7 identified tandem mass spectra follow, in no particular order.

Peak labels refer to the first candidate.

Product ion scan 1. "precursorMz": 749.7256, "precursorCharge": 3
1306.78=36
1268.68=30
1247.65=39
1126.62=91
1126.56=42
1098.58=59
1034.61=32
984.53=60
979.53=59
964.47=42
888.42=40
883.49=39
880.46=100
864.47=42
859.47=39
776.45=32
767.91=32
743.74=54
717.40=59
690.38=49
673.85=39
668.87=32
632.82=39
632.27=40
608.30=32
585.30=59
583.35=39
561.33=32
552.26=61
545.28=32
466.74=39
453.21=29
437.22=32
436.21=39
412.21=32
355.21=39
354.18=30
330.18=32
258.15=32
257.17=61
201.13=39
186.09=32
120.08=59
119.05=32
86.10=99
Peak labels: 585.30 = y4, 883.49 = y7 +LGQ, 984.53 = y8 +T, 1268.68 = y10 +FH, 717.40 = b5, 880.46 = b6 +Y, 979.53 = b7 +V, 767.91 = b12^2, 258.15 = y2-NH3, 673.85 = b10-H2O^2, 743.74 = parent-H2O^3, 86.10 = imm L/I
Ranked matches:
1. RWNFIYVFHTLGQYFQK, 0.90
Measured neutral mass: 2246.155 Da
Residues the ladder does not order: R1-I5, F8-H9, L11-G12, Y14-K17

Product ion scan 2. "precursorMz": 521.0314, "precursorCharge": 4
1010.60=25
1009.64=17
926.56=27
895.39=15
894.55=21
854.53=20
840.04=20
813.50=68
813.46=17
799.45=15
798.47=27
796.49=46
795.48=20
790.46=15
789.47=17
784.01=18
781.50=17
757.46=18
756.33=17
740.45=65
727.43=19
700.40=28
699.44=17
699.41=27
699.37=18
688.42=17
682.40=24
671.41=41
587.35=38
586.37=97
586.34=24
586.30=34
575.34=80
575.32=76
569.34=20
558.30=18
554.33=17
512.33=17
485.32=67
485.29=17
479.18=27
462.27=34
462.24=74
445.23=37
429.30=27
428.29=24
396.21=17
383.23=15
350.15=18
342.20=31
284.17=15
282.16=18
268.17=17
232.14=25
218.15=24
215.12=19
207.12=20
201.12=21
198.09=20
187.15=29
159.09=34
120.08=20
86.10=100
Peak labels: 218.15 = y2 +AK, 428.29 = y4 +PI, 485.32 = y5 +G, 586.37 = y6 +T, 699.44 = y7 +I, 926.56 = y10 +IGG, 201.12 = b2 +IS, 682.40 = y7-NH3, 795.48 = y9-H2O, 479.18 = internal SFDE, 86.10 = imm L/I, 120.08 = imm F, 159.09 = imm W
Ranked matches:
1. ISFDEYWTLIGGITGPIAK, 0.90
Measured neutral mass: 2080.096 Da
Residues the ladder does not order: I1-S2, F3-L9, I10-G12, P16-I17, A18-K19

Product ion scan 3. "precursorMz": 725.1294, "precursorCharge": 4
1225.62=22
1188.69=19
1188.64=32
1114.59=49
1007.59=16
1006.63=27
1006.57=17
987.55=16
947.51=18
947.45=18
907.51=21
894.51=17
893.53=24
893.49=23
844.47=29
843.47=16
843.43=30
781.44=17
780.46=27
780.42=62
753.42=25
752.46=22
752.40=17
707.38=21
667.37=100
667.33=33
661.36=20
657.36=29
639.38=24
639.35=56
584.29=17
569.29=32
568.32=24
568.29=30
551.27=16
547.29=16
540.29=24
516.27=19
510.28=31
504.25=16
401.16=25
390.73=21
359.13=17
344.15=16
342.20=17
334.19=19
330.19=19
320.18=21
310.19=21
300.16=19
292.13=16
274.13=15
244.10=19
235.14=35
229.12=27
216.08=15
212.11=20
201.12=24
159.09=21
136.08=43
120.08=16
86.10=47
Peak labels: 510.28 = y4, 657.36 = y5 +F, 843.43 = y6 +W, 1114.59 = y9 +GTI, 568.29 = b5, 780.42 = b7 +VL, 390.73 = b7^2, 893.53 = b8 +L, 639.35 = y5-H2O, 320.18 = y5-H2O^2, 1225.62 = y10-NH3, 86.10 = imm L/I, 120.08 = imm F, 136.08 = imm Y, 159.09 = imm W
Ranked matches:
1. RAEPNVLLLDAGDQYQGTIWFTVYK, 0.90
Measured neutral mass: 2896.488 Da
Residues the ladder does not order: R1-N5, V6-L7, L9-Q16, G17-I19, T22-K25

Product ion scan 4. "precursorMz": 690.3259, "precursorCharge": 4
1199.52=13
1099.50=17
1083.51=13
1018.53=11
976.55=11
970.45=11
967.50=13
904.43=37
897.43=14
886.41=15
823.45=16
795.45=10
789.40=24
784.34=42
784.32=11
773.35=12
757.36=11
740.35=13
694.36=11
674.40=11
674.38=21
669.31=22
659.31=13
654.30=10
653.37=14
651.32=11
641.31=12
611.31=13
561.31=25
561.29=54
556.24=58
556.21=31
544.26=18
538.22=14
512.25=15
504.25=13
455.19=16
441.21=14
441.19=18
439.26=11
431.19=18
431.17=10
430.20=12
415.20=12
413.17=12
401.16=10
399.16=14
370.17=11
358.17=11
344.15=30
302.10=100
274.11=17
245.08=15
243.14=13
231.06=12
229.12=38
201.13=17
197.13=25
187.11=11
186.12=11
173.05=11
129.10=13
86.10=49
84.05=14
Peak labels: 561.29 = y5, 674.38 = y6 +L, 789.40 = y7 +D, 904.43 = y8 +D, 173.05 = b2 +DG, 302.10 = b3 +E, 512.25 = b5 +LP, 611.31 = b6 +V, 740.35 = b7 +E, 1083.51 = b10 +DDI, 243.14 = y2-H2O, 358.17 = y3-H2O, 544.26 = y5-NH3, 886.41 = y8-H2O, 274.11 = a3, 344.15 = internal VED, 430.20 = internal GKDE, 439.26 = internal ELPV, 84.05 = imm E-H2O, 86.10 = imm L/I
Ranked matches:
1. DGELPVEDDIDLSDVELDDLGKDEL, 0.90
Measured neutral mass: 2757.274 Da
Residues the ladder does not order: D1-G2, L4-P5, D8-I10, D11-L17, G21-L25

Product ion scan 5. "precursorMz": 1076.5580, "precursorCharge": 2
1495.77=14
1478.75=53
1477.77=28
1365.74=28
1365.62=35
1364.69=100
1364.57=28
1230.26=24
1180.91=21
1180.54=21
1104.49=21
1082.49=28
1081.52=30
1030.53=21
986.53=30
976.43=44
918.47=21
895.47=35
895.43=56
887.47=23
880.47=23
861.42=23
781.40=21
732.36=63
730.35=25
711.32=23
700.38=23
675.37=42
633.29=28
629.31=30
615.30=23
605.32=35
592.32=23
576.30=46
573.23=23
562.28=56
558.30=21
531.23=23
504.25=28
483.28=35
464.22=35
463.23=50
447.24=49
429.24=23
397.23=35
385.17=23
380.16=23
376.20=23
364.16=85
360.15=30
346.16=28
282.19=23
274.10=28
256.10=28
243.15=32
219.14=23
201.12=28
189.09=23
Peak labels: 504.25 = y4, 633.29 = y5 +E, 732.36 = y6 +V, 1081.52 = y8 +YW, 1364.69 = y11 +PSV, 1477.77 = y12 +I, 429.24 = b4, 576.30 = b5 +F, 675.37 = b6 +V, 918.47 = y15-NH3^2, 282.19 = b3-H2O, 558.30 = b5-H2O
Ranked matches:
1. VISEFVIPSVYWVEDQNK, 0.90
Measured neutral mass: 2151.101 Da
Residues the ladder does not order: V1-E4, P8-V10, Y11-W12, D15-K18

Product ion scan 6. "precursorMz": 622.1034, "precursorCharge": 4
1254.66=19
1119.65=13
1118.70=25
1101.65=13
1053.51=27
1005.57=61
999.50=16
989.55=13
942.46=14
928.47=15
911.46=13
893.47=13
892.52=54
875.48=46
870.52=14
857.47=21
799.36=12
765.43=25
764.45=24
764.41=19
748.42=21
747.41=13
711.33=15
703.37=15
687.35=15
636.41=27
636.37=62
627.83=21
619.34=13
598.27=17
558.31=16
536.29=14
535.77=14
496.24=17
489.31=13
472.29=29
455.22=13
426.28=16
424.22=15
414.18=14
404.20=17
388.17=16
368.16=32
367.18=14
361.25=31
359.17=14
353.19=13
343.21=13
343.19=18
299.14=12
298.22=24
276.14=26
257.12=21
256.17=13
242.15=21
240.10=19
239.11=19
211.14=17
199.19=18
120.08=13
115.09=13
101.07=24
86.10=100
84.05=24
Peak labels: 361.25 = y3 +TLK, 636.37 = y5 +FQ, 1005.57 = y8 +LQQ, 558.31 = y19^4, 256.17 = b3 +AAL, 343.19 = b4 +S, 942.46 = b9, 1254.66 = b12 +QLA, 472.29 = y4-NH3, 619.34 = y5-NH3, 747.41 = y6-NH3, 1053.51 = b10-NH3, 404.20 = internal QQF, 86.10 = imm L/I, 101.07 = imm Q, 120.08 = imm F
Ranked matches:
1. AALSSQQQQQLALLLQQFQTLK, 0.90
Measured neutral mass: 2484.384 Da
Residues the ladder does not order: A1-L3, S5-Q9, Q10-A12, L15-Q17, F18-Q19, T20-K22

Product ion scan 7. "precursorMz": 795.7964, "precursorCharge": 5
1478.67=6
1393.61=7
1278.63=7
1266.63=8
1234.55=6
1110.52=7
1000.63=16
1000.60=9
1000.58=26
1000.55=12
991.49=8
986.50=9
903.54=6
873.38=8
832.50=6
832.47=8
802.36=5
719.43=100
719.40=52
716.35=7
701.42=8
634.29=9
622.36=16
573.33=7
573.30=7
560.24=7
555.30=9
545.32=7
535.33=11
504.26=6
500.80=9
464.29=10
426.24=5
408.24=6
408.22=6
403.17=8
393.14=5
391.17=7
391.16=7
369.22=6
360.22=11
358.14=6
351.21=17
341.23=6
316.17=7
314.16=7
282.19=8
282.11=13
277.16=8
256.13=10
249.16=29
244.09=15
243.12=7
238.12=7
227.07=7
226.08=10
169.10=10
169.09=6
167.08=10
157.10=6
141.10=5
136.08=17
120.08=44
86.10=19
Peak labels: 464.29 = y4, 535.33 = y5 +A, 622.36 = y6 +S, 719.40 = y7 +P, 360.22 = y7^2, 832.50 = y8 +I, 903.54 = y9 +A, 1000.58 = y10 +P, 500.80 = y10^2, 277.16 = b2 +YL, 634.29 = b5 +NQD, 1110.52 = b9, 1266.63 = b10 +R, 701.42 = y7-H2O, 408.24 = y8-NH3^2, 249.16 = a2, 238.12 = internal PSA-H2O, 256.13 = internal PSA, 358.14 = internal NQD, 369.22 = internal AIPS, 86.10 = imm L/I, 120.08 = imm F, 136.08 = imm Y
Ranked matches:
1. YLNQDYEALRNEC(+57.02)LEAGTLFQDPSFPAIPSALGFK, 0.90
Measured neutral mass: 3973.946 Da
Residues the ladder does not order: Y1-L2, N3-D5, Y6-L9, N11-F25, L32-K35

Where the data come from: Sample origin: Homo sapiens. Protein cleavage by trypsin. Acquisition instrument: TripleTOF 5600.